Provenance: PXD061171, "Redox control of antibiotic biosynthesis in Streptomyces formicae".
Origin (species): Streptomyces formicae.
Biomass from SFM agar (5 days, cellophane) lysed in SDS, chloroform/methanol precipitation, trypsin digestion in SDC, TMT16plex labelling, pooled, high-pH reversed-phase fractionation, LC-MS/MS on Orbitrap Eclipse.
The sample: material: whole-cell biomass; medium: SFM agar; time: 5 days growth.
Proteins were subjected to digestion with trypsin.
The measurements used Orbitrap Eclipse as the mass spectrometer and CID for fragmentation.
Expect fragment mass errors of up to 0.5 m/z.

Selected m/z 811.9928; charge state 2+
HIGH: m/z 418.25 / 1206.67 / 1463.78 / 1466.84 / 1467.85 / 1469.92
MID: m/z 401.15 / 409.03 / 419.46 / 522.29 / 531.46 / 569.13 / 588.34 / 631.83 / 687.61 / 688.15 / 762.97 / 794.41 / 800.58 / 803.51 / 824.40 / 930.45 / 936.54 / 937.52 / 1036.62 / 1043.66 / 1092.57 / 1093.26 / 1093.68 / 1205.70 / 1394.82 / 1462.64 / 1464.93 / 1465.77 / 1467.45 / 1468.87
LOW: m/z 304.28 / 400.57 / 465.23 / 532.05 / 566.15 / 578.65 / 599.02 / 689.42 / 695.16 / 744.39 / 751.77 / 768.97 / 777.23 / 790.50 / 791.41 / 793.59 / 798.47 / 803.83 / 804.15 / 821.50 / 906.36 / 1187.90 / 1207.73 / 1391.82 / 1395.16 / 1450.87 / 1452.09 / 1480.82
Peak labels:
mz,ion
409.03,y3
936.54,y8
1092.57,y10
1205.70,y11
418.25,b1
531.46,b2
588.34,b3
687.61,b4
800.58,b5
803.83,precursor-NH3 2+
What it could be:
* [TMTpro]-LLGVIELATFSR 90%
Chemical formula: C69[13C]7H128N16[15N]2O20
Monoisotopic mass: 1621.9728 Da
Bond coverage: 6 of 11
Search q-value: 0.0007
Protein: Circadian input-output histidine kinase CikA (KY5_2675, A0A291Q895)